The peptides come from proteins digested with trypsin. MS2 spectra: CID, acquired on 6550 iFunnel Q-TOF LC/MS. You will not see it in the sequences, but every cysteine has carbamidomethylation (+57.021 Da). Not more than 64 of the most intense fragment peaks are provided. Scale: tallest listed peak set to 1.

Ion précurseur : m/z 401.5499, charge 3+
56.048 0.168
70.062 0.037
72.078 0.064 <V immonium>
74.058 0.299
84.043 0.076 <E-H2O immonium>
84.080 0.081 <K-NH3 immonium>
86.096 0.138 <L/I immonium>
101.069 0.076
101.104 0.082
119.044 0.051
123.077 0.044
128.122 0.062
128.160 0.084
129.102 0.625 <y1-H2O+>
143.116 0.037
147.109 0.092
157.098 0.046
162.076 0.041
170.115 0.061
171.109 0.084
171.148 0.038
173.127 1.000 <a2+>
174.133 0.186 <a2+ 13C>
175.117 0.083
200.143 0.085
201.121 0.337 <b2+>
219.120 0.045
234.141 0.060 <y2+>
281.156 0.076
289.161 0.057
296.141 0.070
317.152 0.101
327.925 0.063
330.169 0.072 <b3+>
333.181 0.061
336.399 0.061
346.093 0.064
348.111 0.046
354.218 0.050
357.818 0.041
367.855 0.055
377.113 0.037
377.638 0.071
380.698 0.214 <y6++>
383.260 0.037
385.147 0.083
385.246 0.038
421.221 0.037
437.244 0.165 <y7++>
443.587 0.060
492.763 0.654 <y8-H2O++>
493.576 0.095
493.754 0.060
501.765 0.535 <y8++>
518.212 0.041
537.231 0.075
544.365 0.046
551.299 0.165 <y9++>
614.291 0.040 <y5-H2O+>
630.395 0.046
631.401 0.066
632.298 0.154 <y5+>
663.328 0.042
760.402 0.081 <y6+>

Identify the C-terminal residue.
Lysine (K).

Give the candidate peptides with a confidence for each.
TVELKPDWSK 90%

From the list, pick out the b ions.
b2 and b3.

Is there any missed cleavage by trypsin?
No, none.

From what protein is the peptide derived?
Heat shock protein STI (L484_019004, W9R4M6, Morus notabilis), residues 62 to 71.